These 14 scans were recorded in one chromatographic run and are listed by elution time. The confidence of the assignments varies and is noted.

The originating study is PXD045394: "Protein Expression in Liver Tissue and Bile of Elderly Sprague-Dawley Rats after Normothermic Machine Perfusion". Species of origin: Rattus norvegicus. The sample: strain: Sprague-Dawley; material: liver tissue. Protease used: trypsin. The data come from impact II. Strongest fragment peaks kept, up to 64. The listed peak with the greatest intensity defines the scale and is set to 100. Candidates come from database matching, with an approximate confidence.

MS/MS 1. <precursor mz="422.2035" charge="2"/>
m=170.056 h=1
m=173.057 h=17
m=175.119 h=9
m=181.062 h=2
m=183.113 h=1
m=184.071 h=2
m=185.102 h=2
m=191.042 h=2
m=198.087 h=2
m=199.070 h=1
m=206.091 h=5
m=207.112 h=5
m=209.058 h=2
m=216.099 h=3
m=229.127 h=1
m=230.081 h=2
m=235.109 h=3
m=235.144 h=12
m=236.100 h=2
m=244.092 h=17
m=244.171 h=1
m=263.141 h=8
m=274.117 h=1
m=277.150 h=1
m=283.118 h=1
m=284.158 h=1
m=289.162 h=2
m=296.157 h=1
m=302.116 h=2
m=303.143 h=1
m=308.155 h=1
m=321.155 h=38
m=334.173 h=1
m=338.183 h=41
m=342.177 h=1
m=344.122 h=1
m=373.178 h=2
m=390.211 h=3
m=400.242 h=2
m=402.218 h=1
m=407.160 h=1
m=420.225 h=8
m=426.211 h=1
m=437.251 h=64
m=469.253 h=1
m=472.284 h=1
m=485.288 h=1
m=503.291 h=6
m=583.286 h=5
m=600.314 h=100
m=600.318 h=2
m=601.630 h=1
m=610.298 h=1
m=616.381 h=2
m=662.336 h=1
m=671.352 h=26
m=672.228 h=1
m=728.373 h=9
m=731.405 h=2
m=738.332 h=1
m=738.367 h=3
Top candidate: DGAYVYR - 99%
Precursor mass error: +0.2 ppm | Bonds covered: 6 of 6 | Measured neutral mass: 842.392 Da | Cleavage: one end was not made by the enzyme | Order taken from the database: none
Peak annotations: 173.06 [b2], 175.12 [y1], 207.11 [internal AY-CO], 216.10 [a3], 235.11 [internal AY], 235.14 [internal YV-CO], 244.09 [b3], 263.14 [internal YV], 321.16 [y2-NH3], 338.18 [y2], 407.16 [b4], 420.23 [y3-NH3], 437.25 [y3], 583.29 [y4-NH3], 600.31 [y4], 671.35 [y5], 728.37 [y6]

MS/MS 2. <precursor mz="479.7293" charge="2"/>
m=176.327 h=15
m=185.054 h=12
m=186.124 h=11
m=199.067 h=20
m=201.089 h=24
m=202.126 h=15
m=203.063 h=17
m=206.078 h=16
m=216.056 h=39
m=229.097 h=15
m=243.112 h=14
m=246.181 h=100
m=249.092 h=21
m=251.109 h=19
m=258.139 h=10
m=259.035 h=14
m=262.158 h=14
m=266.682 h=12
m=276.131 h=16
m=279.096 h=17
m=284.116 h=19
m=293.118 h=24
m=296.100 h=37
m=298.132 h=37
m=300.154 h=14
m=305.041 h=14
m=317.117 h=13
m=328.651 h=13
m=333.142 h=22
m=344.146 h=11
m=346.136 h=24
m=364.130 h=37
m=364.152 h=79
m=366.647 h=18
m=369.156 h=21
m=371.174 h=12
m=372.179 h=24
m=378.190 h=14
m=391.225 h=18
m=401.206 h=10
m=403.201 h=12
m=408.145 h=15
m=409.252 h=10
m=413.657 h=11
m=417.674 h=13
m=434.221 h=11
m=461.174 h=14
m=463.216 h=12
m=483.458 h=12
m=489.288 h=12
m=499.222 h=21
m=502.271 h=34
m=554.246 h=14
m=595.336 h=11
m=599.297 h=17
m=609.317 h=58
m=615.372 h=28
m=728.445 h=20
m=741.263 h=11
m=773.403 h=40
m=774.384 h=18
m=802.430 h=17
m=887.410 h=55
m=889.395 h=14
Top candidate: ADYEAYVK - 95%
Precursor mass error: -0.3 ppm | Bonds covered: 4 of 7 | Measured neutral mass: 957.444 Da | Cleavage: one end was not made by the enzyme | Order taken from the database: D2-Y3, E4-A5, V7-K8
Peak annotations: 246.18 [y2], 378.19 [y6-NH3++], 409.25 [y3], 461.17 [b4-H2O], 609.32 [y5], 887.41 [y7]

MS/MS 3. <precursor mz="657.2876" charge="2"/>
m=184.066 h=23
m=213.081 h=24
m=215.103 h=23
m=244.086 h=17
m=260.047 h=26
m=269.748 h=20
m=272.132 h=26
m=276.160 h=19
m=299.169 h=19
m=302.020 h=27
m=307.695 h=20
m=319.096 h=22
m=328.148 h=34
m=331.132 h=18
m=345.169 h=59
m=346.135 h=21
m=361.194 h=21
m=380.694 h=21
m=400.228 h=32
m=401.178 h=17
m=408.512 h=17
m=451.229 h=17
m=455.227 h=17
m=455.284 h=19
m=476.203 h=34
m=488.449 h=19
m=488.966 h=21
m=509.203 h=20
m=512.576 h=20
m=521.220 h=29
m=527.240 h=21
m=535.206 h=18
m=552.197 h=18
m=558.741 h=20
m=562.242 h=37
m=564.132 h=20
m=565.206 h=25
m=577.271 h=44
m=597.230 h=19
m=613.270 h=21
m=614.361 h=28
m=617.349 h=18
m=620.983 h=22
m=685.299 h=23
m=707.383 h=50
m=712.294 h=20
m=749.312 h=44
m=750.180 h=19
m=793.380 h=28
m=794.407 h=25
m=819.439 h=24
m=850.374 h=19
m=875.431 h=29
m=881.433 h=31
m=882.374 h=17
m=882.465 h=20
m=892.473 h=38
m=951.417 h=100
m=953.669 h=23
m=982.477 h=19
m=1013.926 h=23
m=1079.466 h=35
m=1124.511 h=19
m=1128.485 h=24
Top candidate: SFQTTGDSEWR - 99%
Precursor mass error: -5.9 ppm | Bonds covered: 6 of 10 | Measured neutral mass: 1312.561 Da | Cleavage: one end was not made by the enzyme | Order taken from the database: S1-F2, G6-D7, S8-E9, W10-R11
Peak annotations: 346.14 [b3-NH3], 361.19 [y2], 476.20 [y8++], 577.27 [y4], 749.31 [y6], 850.37 [y7], 951.42 [y8], 1079.47 [y9]

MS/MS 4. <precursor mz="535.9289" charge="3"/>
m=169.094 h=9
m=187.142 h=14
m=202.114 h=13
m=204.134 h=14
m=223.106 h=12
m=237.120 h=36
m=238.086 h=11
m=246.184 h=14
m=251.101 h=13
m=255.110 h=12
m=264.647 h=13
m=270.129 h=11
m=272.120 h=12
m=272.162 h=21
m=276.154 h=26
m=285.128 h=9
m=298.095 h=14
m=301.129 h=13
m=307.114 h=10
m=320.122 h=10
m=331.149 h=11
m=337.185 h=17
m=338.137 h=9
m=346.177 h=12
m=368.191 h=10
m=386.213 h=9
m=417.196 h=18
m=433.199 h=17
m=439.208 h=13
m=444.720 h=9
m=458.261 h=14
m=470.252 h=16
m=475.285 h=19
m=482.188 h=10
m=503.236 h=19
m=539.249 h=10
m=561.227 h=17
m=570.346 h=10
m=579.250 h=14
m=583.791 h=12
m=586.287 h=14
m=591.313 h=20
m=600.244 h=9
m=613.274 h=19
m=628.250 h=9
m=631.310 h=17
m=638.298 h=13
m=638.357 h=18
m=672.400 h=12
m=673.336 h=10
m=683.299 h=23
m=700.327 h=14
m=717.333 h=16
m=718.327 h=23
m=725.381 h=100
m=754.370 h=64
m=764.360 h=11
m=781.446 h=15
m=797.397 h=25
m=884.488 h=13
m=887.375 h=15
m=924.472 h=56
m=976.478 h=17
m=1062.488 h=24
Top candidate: IGNTTSGSYSYSIQK - 85%
Precursor mass error: -2.1 ppm | Bonds covered: 5 of 14 | Measured neutral mass: 1604.765 Da | Cleavage: one end was not made by the enzyme | Order taken from the database: I1-G7, S12-K15
Peak annotations: 368.19 [b4-H2O], 444.72 [y7++], 458.26 [y4-NH3], 475.29 [y4], 631.31 [b7], 638.36 [y5], 700.33 [b8-H2O], 718.33 [b8], 725.38 [y6]

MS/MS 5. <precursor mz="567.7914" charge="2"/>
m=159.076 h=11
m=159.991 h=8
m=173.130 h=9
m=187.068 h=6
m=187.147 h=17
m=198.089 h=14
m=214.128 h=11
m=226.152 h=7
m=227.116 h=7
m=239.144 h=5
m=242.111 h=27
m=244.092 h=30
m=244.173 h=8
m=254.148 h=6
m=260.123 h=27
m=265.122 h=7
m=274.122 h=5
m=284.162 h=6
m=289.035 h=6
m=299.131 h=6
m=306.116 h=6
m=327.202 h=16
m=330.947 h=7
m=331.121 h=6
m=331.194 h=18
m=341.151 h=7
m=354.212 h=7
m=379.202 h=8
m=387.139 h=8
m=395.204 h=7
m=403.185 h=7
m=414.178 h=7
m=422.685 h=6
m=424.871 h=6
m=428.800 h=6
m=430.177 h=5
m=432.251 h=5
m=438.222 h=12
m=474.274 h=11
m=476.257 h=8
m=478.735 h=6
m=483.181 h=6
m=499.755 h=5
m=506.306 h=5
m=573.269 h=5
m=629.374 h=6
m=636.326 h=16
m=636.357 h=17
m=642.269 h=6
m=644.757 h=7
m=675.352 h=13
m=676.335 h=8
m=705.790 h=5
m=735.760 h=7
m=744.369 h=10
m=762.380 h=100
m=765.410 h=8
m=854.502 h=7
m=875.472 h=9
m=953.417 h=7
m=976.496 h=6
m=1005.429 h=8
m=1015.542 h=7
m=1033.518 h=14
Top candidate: TGTLSGWTSPK - 99%
Precursor mass error: -3.0 ppm | Bonds covered: 7 of 10 | Measured neutral mass: 1133.568 Da | Cleavage: one end was not made by the enzyme | Order taken from the database: G6-W7, S9-K11
Peak annotations: 159.08 [b2], 242.11 [b3-H2O], 260.12 [b3], 331.19 [y3], 432.25 [y4], 675.35 [y6], 744.37 [y7-H2O], 762.38 [y7], 875.47 [y8], 976.50 [y9], 1033.52 [y10]

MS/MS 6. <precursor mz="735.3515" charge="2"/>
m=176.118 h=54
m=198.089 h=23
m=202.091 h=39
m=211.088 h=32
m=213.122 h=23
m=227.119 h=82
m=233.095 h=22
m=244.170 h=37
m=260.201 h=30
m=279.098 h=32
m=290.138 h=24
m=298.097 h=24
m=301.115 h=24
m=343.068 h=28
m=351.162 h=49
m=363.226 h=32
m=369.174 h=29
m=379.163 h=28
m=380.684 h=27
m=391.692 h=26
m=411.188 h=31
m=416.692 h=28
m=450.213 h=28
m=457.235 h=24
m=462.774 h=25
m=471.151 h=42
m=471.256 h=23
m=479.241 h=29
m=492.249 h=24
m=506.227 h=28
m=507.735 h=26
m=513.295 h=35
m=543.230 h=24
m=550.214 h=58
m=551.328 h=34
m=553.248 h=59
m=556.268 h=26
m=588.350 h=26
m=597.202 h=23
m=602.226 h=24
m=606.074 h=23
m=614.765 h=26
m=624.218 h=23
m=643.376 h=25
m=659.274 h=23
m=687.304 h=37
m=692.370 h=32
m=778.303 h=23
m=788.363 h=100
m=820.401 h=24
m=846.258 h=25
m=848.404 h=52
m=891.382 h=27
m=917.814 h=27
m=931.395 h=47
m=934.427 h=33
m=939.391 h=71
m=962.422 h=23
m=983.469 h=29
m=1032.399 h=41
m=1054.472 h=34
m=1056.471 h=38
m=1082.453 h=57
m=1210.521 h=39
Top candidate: not identified
Measured neutral mass: 1468.688 Da

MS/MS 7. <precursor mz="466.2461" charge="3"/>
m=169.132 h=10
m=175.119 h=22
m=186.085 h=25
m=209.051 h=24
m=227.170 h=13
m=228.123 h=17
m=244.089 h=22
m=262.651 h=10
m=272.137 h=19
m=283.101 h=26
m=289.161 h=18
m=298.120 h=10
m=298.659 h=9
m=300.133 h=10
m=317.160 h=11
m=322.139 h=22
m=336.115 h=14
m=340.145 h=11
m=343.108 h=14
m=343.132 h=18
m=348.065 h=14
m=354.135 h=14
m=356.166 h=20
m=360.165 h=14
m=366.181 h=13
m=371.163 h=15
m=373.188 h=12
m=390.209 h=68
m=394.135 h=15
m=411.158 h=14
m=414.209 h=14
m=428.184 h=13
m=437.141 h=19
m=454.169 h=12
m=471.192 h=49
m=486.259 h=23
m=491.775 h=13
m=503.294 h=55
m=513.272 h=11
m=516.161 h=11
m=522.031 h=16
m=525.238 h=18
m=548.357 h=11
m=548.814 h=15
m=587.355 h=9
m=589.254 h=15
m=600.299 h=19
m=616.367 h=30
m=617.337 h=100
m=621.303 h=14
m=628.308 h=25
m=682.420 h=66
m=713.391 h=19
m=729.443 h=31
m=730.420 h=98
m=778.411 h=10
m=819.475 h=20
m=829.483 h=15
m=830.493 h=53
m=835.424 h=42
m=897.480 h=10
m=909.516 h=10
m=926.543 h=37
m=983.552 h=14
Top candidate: (+43.01)-GQNQPVLNITNR - 65%
Measured neutral mass: 1395.716 Da
Peak annotations: 175.12 [y1], 272.14 [y2-NH3], 289.16 [y2], 343.13 [b3], 373.19 [y3-NH3], 390.21 [y3], 454.17 [b4-NH3], 471.19 [b4], 486.26 [y4-NH3], 503.29 [y4], 617.34 [y5], 713.39 [y6-NH3], 730.42 [y6], 829.48 [y7], 909.52 [y8-NH3], 926.54 [y8]

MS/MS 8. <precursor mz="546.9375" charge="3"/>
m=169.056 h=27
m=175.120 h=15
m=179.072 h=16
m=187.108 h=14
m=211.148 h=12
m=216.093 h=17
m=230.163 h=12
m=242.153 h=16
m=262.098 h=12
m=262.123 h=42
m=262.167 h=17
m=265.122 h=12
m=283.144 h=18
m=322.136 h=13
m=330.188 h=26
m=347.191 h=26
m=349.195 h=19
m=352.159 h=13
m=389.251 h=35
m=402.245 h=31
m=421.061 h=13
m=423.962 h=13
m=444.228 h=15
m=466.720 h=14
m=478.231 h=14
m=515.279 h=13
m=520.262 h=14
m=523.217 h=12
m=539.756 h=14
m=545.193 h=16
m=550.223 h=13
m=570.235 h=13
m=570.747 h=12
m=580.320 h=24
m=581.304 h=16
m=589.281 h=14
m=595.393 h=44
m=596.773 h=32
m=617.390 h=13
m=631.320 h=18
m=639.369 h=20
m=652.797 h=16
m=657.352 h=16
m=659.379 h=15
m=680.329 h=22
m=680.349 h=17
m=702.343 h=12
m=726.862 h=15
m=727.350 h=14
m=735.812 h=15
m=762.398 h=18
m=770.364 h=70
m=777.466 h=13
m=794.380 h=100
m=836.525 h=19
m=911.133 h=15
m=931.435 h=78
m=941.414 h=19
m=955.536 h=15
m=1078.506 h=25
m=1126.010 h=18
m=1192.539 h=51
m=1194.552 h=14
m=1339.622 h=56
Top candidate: VSLFNFHNYDNLR - 99%
Precursor mass error: -2.7 ppm | Bonds covered: 10 of 12 | Measured neutral mass: 1637.791 Da | Cleavage: one end was not made by the enzyme | Order taken from the database: Y9-D10, N11-L12
Peak annotations: 175.12 [y1], 187.11 [b2], 402.25 [y3], 539.76 [y8++], 596.77 [y9++], 680.33 [y5], 726.86 [y11++], 770.36 [y12++], 794.38 [y6], 931.44 [y7], 1078.51 [y8], 1192.54 [y9], 1339.62 [y10]

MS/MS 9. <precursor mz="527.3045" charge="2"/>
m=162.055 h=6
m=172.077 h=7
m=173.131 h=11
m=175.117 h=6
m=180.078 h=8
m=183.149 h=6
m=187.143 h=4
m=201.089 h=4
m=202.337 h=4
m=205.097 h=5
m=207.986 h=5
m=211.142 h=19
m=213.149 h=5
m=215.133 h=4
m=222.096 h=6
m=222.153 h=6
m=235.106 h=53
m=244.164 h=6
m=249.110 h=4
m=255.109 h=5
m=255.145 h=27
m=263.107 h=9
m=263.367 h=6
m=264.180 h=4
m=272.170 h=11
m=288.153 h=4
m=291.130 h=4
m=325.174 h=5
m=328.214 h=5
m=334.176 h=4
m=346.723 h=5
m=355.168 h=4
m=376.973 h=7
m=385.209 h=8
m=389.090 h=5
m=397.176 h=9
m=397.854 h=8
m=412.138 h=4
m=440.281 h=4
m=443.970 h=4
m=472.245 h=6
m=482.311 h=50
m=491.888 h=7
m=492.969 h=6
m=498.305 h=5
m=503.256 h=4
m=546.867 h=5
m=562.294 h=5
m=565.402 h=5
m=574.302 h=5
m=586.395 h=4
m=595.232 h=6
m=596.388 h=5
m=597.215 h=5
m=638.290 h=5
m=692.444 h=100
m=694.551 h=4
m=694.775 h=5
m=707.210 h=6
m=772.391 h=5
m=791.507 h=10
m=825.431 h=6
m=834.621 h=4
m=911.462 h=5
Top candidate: DFVPIPLPR - 95%
Precursor mass error: -7.0 ppm | Bonds covered: 5 of 8 | Measured neutral mass: 1052.594 Da | Cleavage: one end was not made by the enzyme | Order taken from the database: D1-F2, P4-I5, P6-L7
Peak annotations: 175.12 [y1], 183.15 [internal PI-CO], 211.14 [internal PI], 235.11 [a2], 255.15 [y2-NH3], 263.11 [b2], 272.17 [y2], 334.18 [a3], 346.72 [y6++], 482.31 [y4], 692.44 [y6], 791.51 [y7]

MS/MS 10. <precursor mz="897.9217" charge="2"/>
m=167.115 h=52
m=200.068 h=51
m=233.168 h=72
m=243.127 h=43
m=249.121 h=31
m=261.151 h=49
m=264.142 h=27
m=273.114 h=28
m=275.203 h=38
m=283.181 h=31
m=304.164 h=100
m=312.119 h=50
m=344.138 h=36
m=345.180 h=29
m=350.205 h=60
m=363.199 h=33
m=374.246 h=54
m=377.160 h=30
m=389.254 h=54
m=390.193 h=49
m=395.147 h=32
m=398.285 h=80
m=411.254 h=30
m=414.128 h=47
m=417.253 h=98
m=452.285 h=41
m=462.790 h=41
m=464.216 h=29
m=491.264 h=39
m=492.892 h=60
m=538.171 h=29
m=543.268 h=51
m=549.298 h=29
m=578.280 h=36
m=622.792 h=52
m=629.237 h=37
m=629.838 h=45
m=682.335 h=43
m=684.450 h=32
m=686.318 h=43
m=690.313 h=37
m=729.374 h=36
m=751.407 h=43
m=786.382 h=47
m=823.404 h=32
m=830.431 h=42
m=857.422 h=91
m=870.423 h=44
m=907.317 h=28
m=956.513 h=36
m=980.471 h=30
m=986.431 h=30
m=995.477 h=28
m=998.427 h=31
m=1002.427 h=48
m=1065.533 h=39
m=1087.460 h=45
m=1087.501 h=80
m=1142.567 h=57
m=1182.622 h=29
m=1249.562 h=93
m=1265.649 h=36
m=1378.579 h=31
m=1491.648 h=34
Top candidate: (+43.01)-LFLEYTDTSYEDKK - 35%
Measured neutral mass: 1793.829 Da
Peak annotations: 275.20 [y2], 304.16 [b2], 389.25 [a3], 417.25 [b3], 682.34 [y5], 870.42 [y7], 1249.56 [y10], 1378.58 [y11], 1491.65 [y12]

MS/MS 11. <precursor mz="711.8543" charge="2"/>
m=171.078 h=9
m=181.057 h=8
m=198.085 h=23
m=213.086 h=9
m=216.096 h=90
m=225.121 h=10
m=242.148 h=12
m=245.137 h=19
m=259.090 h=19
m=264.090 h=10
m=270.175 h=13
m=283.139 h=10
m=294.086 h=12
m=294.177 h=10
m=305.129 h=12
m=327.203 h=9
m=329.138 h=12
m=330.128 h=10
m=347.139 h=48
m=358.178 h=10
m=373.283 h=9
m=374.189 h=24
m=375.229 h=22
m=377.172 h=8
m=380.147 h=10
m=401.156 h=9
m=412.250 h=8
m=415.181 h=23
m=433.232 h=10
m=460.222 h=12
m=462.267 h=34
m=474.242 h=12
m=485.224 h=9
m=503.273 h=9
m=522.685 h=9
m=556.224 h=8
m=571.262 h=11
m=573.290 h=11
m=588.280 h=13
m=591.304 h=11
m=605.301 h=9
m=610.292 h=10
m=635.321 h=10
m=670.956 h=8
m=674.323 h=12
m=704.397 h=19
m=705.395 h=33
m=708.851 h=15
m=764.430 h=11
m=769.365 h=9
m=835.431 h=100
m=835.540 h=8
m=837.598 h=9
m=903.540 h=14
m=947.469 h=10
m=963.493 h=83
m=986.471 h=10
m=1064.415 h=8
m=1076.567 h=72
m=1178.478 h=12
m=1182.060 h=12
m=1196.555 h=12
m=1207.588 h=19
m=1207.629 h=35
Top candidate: SQMLQMLESSLR - 99%
Precursor mass error: -4.7 ppm | Bonds covered: 8 of 11 | Measured neutral mass: 1421.694 Da | Cleavage: one end was not made by the enzyme | Order taken from the database: S1-Q2, S10-R12
Peak annotations: 198.09 [b2-H2O], 216.10 [b2], 242.15 [internal LQ], 347.14 [b3], 375.23 [y3], 460.22 [b4], 462.27 [y4], 571.26 [b5-NH3], 573.29 [y5-H2O], 588.28 [b5], 591.30 [y5], 704.40 [y6], 835.43 [y7], 963.49 [y8], 1076.57 [y9], 1207.63 [y10]

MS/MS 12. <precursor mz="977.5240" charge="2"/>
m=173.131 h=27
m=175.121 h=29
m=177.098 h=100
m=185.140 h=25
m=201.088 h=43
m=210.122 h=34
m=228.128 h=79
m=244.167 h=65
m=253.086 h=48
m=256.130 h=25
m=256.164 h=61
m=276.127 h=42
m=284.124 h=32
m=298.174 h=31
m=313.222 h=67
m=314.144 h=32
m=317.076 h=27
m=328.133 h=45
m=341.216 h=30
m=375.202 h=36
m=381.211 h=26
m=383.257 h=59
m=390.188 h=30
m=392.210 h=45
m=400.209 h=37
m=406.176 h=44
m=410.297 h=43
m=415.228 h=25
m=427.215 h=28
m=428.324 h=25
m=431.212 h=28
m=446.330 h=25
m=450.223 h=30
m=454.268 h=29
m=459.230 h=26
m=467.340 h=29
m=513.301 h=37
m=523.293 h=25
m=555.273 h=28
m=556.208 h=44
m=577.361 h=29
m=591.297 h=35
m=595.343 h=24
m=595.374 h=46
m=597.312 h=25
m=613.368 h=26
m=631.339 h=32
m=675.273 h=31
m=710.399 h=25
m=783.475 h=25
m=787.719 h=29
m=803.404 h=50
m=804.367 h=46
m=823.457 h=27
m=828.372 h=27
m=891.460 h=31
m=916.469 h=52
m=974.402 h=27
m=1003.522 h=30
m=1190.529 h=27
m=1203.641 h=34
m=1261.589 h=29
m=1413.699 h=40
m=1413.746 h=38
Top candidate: AIGVAEPLSISIFTYGTSK - 90%
Precursor mass error: -6.4 ppm | Bonds covered: 5 of 18 | Measured neutral mass: 1953.033 Da | Cleavage: one end was not made by the enzyme | Order taken from the database: A1-V4, A5-E6, P7-S11, I12-T14, G16-K19
Peak annotations: 313.22 [a4], 341.22 [b4], 392.21 [y4], 523.29 [b6-H2O], 555.27 [y5], 916.47 [y8], 1413.75 [y13]

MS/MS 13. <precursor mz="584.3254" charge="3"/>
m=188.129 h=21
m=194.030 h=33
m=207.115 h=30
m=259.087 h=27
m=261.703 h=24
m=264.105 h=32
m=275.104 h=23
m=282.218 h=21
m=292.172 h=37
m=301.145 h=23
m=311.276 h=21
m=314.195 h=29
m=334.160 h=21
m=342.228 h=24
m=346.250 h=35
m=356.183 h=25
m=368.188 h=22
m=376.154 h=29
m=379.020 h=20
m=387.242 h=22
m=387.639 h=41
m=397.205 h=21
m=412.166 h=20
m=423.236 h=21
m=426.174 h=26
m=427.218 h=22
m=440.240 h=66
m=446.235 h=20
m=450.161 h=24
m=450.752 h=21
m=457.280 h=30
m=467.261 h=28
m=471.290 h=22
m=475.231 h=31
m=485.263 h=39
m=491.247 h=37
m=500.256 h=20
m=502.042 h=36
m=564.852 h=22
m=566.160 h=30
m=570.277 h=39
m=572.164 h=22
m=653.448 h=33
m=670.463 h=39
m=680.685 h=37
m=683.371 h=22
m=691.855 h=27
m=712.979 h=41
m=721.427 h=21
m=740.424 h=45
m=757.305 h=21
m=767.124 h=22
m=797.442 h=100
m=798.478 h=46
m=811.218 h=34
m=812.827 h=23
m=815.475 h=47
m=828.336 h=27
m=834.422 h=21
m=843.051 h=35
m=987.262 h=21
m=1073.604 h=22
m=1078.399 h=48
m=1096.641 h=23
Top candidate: SALNVLQDLGLFGLYK - 60%
Measured neutral mass: 1749.954 Da
Peak annotations: 368.19 [b4-H2O], 457.28 [a5], 467.26 [b5-H2O], 485.26 [b5], 740.42 [y6], 797.44 [y7]

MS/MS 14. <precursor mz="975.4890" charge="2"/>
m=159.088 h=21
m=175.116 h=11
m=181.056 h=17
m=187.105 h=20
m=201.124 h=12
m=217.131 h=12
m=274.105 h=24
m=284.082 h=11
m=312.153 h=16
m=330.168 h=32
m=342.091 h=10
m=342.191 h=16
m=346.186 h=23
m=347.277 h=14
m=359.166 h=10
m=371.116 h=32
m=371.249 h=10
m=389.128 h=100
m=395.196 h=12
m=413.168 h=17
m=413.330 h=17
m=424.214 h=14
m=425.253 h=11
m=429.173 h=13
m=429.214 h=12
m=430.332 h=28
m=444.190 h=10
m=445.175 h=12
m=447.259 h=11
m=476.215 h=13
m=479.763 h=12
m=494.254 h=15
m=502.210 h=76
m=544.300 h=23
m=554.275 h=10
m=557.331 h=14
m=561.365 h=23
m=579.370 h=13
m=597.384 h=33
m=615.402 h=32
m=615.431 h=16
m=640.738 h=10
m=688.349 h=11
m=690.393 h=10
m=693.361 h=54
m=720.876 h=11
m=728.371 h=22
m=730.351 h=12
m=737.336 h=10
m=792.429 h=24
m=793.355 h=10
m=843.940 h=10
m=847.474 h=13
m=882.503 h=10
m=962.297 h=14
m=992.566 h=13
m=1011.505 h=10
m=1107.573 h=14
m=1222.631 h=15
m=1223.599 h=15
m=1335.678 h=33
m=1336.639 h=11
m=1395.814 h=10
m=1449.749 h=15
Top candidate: (+43.01)-ETDLLLDDSLVSLFGNR - 90%
Precursor mass error: -5.5 ppm | Bonds covered: 10 of 16 | Measured neutral mass: 1948.963 Da | Order taken from the database: E1-T2, D8-L10, S12-F14, G15-N16
Peak annotations: 175.12 [y1], 274.11 [b2], 346.19 [y3], 371.12 [b3-H2O], 389.13 [b3], 447.26 [internal VSLF], 476.22 [y4-NH3], 502.21 [b4], 693.36 [y6], 728.37 [b6], 792.43 [y7], 1107.57 [y10], 1335.68 [y12]